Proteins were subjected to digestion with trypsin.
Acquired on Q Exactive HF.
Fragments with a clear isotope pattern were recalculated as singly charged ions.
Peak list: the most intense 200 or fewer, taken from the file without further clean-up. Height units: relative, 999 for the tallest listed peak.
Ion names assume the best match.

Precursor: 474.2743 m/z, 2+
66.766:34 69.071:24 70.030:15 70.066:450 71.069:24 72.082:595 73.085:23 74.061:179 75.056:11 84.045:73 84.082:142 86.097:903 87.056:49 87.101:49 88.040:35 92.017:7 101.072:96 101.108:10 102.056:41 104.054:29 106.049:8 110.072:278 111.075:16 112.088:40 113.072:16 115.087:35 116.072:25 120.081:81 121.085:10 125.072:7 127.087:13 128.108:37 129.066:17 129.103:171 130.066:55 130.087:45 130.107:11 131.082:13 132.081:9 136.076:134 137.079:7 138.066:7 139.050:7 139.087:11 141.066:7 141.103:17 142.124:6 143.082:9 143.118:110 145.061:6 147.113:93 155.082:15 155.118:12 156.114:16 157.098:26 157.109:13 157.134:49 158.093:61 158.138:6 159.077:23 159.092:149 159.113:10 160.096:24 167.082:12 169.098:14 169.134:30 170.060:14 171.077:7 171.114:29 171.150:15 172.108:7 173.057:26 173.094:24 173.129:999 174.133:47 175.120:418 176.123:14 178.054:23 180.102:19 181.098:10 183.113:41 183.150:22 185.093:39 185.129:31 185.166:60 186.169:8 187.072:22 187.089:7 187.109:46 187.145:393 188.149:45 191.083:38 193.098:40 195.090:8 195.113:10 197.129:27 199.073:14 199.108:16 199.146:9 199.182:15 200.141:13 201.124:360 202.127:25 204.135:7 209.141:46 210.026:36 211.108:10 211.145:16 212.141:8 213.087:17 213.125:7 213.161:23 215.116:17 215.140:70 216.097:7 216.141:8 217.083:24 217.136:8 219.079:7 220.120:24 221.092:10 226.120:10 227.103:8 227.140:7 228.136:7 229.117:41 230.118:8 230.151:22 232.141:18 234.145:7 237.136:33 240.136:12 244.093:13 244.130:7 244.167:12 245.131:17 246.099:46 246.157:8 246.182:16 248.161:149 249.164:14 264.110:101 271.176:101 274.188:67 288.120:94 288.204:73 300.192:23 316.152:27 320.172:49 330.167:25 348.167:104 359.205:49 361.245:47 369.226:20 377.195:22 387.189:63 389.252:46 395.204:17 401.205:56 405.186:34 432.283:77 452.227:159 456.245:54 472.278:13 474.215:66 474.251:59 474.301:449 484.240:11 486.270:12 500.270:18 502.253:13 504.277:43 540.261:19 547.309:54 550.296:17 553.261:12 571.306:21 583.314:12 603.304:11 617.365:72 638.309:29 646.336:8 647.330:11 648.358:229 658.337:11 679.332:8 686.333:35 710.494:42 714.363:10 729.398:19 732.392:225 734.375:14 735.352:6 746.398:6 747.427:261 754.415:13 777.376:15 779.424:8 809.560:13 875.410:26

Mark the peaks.
147.113 = y1 | 248.161 = y2 | 361.245 = y3 | 432.283 = y4 | 547.309 = y5 | 648.358 = y6 | 747.427 = y7 | 201.124 = b2 | 300.192 = b3 | 129.103 = y1-H2O | 130.087 = y1-NH3 | 230.151 = y2-H2O | 183.113 = b2-H2O | 173.129 = a2 | 157.134 = internal AL-CO | 159.077 = internal DA-CO | 185.129 = internal AL | 185.166 = internal LV-CO | 187.072 = internal DA | 187.145 = internal LT-CO | 197.129 = internal LT-H2O | 199.073 = internal TD-H2O | 213.161 = internal LV | 215.140 = internal LT | 217.083 = internal TD | 288.120 = internal TDA | 316.152 = internal VTD | 387.189 = internal VTDA | 401.205 = internal TDAL | 72.082 = immonium V | 74.061 = immonium T | 84.082 = immonium K-NH3 | 86.097 = immonium L/I | 88.040 = immonium D | 101.108 = immonium K | 73.085 = immonium V iso1 | 87.101 = immonium L/I iso1 | 130.107 = y1-H2O iso1 | 158.138 = internal AL-CO iso1 | 174.133 = a2 iso1 | 186.169 = internal LV-CO iso1 | 188.149 = internal LT-CO iso1 | 202.127 = b2 iso1 | 216.141 = internal LT iso1 | 249.164 = y2 iso1

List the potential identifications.
SLVTDALTK (prob. 0.99)